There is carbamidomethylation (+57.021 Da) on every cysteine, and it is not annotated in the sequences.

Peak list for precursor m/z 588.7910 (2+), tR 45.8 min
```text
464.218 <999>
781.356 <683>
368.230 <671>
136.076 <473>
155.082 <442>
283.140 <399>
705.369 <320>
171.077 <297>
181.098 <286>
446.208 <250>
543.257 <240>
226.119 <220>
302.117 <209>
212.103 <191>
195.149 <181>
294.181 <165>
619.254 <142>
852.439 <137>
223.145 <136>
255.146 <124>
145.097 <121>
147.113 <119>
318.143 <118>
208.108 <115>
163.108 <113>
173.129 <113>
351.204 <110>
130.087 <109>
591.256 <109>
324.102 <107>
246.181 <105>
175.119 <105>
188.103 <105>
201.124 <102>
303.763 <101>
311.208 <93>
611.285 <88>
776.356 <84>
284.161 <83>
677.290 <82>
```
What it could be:
* GPAGIP(ox)GFP(ox)GM(ox)K, 0.75
Identified fragments:
```text
464.218 <999> = y4+
781.356 <683> = y7+
368.230 <671> = ?
136.076 <473> = ?
155.082 <442> = b2+
283.140 <399> = b4+
705.369 <320> = ?
171.077 <297> = ?
181.098 <286> = ?
446.208 <250> = y4-H2O+
543.257 <240> = ?
226.119 <220> = b3+
302.117 <209> = ?
212.103 <191> = ?
195.149 <181> = ?
294.181 <165> = ?
619.254 <142> = ?
852.439 <137> = ?
223.145 <136> = ?
255.146 <124> = a4+
145.097 <121> = ?
147.113 <119> = y1+
318.143 <118> = int(P(ox)GF)
208.108 <115> = b3-H2O+
163.108 <113> = ?
173.129 <113> = ?
351.204 <110> = ?
130.087 <109> = y1-NH3+
591.256 <109> = ?
324.102 <107> = ?
246.181 <105> = ?
175.119 <105> = ?
188.103 <105> = ?
201.124 <102> = ?
303.763 <101> = ?
311.208 <93> = ?
611.285 <88> = y5+
776.356 <84> = ?
284.161 <83> = int(GIP(ox))
677.290 <82> = ?
```

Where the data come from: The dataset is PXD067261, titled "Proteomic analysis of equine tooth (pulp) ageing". The analysed material came from Equus caballus. Label-free proteomics of horse cheek tooth dental pulp to characterise protein changes with ageing and dental disease. Teeth came from mature adult, old healthy and diseased (apical infection) horses, with old healthy teeth as age-matched controls for disease. Sample details: material: dental pulp of cheek tooth; extract: guanidine hydrochloride extract. The protein sample was treated with trypsin for digestion. Instrument for these spectra: Q Exactive HF.